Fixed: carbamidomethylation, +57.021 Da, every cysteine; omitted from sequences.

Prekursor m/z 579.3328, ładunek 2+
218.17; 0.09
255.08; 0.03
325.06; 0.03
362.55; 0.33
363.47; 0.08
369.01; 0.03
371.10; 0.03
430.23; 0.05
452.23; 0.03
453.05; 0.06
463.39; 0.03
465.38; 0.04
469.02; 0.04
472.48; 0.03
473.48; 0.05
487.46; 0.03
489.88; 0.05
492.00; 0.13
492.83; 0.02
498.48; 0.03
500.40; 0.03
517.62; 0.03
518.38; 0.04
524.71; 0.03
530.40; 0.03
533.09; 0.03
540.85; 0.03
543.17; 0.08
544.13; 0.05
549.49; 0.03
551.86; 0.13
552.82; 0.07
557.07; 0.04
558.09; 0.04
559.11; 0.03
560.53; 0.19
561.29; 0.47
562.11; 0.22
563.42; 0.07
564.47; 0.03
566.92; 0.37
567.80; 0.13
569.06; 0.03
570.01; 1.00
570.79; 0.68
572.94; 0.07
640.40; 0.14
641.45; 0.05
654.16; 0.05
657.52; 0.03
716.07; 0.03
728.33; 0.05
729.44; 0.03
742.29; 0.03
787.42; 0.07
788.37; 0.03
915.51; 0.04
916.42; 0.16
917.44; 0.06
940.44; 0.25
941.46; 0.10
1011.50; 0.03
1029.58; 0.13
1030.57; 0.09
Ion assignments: [(218.17, "y2+ +AK"), (430.23, "y4+ +PD"), (640.40, "y6+ +PL"), (787.42, "y7+ +F"), (916.42, "y8+ +E"), (1029.58, "y9+ +I"), (518.38, "b4+"), (728.33, "b6+ +PL"), (940.44, "b8+ +PD"), (570.01, "precursor-H2O++"), (641.45, "y6+ 13C"), (729.44, "b6+ 13C"), (788.37, "y7+ 13C"), (917.44, "y8+ 13C"), (941.46, "b8+ 13C"), (1030.57, "y9+ 13C")]
Rank 1: KIEFPLPDAK 0.99
Chemical formula: C55H88N12O15
Monoisotopic mass: 1156.6492 Da
Error: +1.6 ppm
Source protein: AAA+ ATPase domain-containing protein (CHLRE_07g329700v5, A8IHB3)
Taxon: Chlamydomonas reinhardtii
Precursor neutral mass: 1156.651 Da

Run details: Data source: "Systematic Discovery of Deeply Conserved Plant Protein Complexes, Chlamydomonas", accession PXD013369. Sample from Chlamydomonas reinhardtii. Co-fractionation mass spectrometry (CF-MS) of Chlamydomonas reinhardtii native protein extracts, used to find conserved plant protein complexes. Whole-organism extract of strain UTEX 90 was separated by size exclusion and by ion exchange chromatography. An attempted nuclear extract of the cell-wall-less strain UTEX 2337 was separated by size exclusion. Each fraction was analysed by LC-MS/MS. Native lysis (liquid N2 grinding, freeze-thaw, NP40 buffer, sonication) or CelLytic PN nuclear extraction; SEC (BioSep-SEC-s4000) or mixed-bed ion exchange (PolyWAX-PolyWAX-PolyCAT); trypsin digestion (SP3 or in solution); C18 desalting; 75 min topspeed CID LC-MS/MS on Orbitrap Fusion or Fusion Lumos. Recorded for this sample: run type: fraction series; strain: UTEX 2337 (cell wall-less); material: whole cells; extract: nuclear extract (CelLytic PN kit); method: size exclusion fractionation (BioSep-SEC-s4000), Orbitrap Fusion; fraction: 14. Cleaved with trypsin. The fragment scans are low resolution (about ±0.5 m/z).